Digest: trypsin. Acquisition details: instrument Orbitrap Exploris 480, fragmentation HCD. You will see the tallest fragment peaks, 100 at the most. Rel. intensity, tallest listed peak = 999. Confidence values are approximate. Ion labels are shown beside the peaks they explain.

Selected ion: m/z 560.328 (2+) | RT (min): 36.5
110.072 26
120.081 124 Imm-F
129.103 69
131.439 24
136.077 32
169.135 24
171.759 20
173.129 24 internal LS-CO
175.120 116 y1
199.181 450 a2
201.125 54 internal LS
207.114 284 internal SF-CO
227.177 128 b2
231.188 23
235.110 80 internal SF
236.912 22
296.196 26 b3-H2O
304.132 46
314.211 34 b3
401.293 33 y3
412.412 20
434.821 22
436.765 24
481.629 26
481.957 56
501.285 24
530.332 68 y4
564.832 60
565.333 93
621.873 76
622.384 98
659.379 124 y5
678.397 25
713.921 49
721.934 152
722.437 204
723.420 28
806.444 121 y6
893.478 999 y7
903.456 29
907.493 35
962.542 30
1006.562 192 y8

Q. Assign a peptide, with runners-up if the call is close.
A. ILSFEEILR
P(correct): 99%

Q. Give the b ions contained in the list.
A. b2 and b3.

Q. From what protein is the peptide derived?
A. GTP 3',8-cyclase (moaA, A0A8S0X4F2), residues 41 to 49.

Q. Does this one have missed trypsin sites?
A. No.

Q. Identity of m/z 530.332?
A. What appears at m/z 530.332 is y4, namely the last 4 residues (EILR), charge 1+.